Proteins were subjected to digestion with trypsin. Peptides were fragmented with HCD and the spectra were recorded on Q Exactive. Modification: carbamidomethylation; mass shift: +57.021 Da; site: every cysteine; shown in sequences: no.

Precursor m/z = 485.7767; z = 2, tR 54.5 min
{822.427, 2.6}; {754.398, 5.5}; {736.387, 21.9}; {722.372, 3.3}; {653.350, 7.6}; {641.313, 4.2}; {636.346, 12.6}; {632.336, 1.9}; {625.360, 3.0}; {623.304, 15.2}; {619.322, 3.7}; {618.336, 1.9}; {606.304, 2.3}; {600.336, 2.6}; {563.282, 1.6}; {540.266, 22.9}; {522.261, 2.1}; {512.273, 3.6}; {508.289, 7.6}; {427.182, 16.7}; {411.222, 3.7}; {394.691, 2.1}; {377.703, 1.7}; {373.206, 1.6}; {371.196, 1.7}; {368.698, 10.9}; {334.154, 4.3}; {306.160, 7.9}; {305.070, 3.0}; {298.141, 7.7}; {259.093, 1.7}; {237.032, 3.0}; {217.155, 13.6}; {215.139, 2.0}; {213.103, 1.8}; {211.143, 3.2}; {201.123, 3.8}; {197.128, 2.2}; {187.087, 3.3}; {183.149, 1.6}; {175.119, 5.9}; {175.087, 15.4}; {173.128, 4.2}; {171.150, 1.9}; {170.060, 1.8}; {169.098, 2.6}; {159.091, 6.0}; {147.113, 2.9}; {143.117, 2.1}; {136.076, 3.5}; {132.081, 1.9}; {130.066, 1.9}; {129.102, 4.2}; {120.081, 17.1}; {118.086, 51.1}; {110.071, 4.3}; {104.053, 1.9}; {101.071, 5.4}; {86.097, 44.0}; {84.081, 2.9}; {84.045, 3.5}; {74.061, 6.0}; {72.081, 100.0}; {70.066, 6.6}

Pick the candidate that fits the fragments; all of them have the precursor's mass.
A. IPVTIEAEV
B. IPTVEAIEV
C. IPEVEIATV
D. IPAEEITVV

Candidate D: IPAEEITVV.

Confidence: confident, 99%
Explained peaks: 72.081 = Imm-V, 118.086 = y1+, 86.097 = Imm-L/I, 540.266 = b5+, 736.387 = b7-H2O+, 427.182 = internal PAEE, 217.155 = y2+, 298.141 = internal PAE, 653.350 = b6+, 70.066 = Imm-P, 74.061 = Imm-T, 754.398 = b7+, 173.128 = internal TV-CO, 641.313 = internal PAEEIT, 201.123 = internal TV, 411.222 = b4+, 512.273 = a5+, 84.045 = Imm-E-H2O, 211.143 = b2+, 169.098 = internal PA, 197.128 = internal IT-H2O, 522.261 = b5-H2O+, 215.139 = internal IT, 259.093 = internal EE, 183.149 = a2+